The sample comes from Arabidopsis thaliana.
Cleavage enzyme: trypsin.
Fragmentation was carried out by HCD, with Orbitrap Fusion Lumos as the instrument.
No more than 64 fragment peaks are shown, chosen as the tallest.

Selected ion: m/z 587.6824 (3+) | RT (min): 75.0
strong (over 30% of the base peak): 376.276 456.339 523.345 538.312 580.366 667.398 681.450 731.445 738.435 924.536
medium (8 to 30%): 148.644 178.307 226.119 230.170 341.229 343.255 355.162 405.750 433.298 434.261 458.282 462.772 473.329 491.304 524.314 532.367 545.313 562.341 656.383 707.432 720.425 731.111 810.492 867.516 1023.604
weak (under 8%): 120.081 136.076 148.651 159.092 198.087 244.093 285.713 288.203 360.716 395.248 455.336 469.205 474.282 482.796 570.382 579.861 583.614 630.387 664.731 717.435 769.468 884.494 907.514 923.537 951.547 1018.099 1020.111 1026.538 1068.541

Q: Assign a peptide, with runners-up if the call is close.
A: (tmt)-IIPQEGGVASGFK(tmt) (99%)

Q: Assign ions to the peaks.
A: 376.276 = y1; 523.345 = y2; 580.366 = y3; 667.398 = y4; 738.435 = y5; 951.547 = y8; 343.255 = b1; 456.339 = b2; 681.450 = b4; 810.492 = b5; 867.516 = b6; 924.536 = b7; 1023.604 = b8; 720.425 = y5-H2O; 360.716 = y5-H2O++; 907.514 = b7-NH3; 226.119 = int PQ; 244.093 = int EGG; 355.162 = int PQE; 469.205 = int PQEGG; 120.081 = immonium F; 230.170 = cleaved tag

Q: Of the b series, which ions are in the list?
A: b1, b2, b4, b5, b6, b7 and b8.

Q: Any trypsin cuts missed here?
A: No, none.

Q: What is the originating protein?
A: Villin-4 (VLN4, O65570), residues 118 to 130 (not unique: other genes encoding it, 1).

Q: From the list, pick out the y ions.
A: y1, y2, y3, y4, y5 and y8.